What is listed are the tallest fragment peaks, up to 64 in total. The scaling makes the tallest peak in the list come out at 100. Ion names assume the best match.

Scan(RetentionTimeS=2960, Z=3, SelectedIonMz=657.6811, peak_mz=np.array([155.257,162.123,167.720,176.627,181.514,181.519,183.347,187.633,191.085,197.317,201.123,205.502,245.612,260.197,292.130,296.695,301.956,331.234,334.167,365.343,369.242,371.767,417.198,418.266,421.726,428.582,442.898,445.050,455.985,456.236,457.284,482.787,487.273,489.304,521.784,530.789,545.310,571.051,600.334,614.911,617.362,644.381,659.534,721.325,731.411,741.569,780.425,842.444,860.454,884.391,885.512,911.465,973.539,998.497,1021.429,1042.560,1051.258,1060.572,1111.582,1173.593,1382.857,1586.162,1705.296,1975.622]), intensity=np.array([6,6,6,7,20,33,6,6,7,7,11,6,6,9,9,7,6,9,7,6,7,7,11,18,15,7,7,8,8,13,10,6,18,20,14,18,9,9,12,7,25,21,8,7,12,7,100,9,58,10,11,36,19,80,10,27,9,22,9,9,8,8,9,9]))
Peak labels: y4-NH3(2+) (201.123) | y2 (260.197) | int(YQ) (292.130) | y3 (331.234) | int(TVSE) (417.198) | y4 (418.266) | b8-H2O(2+) (421.726) | y8(2+) (456.236) | b9(2+) (487.273) | y5 (489.304) | b10-H2O(2+) (521.784) | b10(2+) (530.789) | b5 (545.310) | y6-NH3 (600.334) | y6 (617.362) | b6 (644.381) | b7 (731.411) | y7 (780.425) | b8-H2O (842.444) | b8 (860.454) | y8 (911.465) | b9 (973.539) | y9 (998.497) | b10-H2O (1042.560) | b10 (1060.572) | y10 (1111.582) | b11-H2O (1173.593)
Leading candidate: KIMATVSELSMYQASALK (0.99)
PTMs: none
Monoisotopic mass: 1970.0217 Da
Precursor mass error: -0.1 ppm
Share of listed intensity explained: 66%
Bonds covered: 12 of 17
Protein: Coiled-coil flagellar protein (MBO2, Q8S4W6)
Residues: 789-806
Observed mass: 1970.021 Da
Residues the ladder does not order: K1-T5, L17-K18

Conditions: Species: Chlamydomonas reinhardtii. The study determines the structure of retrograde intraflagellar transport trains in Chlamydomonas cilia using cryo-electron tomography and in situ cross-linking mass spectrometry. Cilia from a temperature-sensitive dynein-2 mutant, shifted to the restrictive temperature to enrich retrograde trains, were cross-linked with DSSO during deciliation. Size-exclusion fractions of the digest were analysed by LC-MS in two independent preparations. Sample conditions: strain: CC-4422 (dhc1b-3, mt+); genotype: dhc1b-3 temperature-sensitive dynein-2 heavy chain mutant; material: cilia; treatment: 34 °C for 10 hours, in situ DSSO cross-linking; medium: Tris-acetate-phosphate (TAP); extract: DSSO cross-linked peptides, size exclusion chromatography fraction; fraction: SEC C4. Enzymatic digestion was performed using trypsin. Spectrometer: Orbitrap Eclipse.